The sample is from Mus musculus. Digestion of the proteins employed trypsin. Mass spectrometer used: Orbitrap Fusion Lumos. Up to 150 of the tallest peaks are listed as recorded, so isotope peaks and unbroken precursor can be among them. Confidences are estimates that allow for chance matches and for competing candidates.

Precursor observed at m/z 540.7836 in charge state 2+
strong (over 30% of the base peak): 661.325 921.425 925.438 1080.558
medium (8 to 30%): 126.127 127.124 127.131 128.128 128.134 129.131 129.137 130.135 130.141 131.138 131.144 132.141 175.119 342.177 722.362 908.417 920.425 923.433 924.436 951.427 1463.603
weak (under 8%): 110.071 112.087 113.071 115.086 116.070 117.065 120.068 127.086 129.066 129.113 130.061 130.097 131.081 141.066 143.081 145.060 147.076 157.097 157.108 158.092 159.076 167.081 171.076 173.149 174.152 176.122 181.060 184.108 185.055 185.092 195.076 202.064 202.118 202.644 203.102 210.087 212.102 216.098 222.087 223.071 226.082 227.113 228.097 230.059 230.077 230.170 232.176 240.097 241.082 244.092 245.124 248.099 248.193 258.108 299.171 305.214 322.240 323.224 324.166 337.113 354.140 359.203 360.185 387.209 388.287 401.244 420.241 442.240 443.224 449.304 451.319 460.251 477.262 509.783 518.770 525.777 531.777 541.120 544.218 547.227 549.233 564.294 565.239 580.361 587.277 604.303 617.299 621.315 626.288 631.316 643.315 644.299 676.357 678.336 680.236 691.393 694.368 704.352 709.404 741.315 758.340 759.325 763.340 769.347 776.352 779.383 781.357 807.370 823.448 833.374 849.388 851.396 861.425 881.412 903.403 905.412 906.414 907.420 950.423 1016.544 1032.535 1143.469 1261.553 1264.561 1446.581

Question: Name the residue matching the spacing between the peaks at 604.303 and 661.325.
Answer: The gap equals 57.022 and corresponds to glycine (G), which has a residue mass of 57.021.

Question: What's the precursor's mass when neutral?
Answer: Result 1079.553 Da; calc: (m/z − 1.00728) × 2.

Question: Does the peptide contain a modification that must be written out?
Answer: Reportable modification: yes; a TMTpro tag on the N-terminus.

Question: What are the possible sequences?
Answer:
1. [TMTpro]-DGSGTPSR, 99%

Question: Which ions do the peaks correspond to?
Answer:
| m/z | ion |
|---|---|
| 112.09 | imm R-NH3 |
| 126.13 | reporter |
| 127.12 | reporter |
| 127.13 | reporter |
| 128.13 | reporter |
| 128.13 | reporter |
| 129.11 | imm R |
| 129.13 | reporter |
| 129.14 | reporter |
| 130.14 | reporter |
| 130.14 | reporter |
| 131.14 | reporter |
| 131.14 | reporter |
| 132.14 | reporter |
| 157.11 | y1-H2O |
| 158.09 | y1-NH3 |
| 175.12 | y1 |
| 176.12 | y1 M+1 |
| 245.12 | y2-NH3 |
| 305.21 | cleaved tag |
| 342.18 | y3-NH3 |
| 359.20 | y3 |
| 420.24 | b1 |
| 442.24 | y4-H2O |
| 443.22 | y4-NH3 |
| 460.25 | y4 |
| 477.26 | b2 |
| 531.78 | prec-H2O 2+ |
| 564.29 | b3 |
| 587.28 | y6-NH3 |
| 604.30 | y6 |
| 621.32 | b4 |
| 643.32 | y7-H2O |
| 644.30 | y7-NH3 |
| 661.33 | y7 |
| 694.37 | a5 |
| 704.35 | b5-H2O |
| 722.36 | b5 |
| 1080.56 | prec |

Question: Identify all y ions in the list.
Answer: y1, y3, y4, y6 and y7.

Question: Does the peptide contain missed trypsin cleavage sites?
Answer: Zero.

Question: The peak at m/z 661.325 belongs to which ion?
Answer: For m/z 661.325, the assignment is y7: the last 7 residues (GSGTPSR), charge 1+.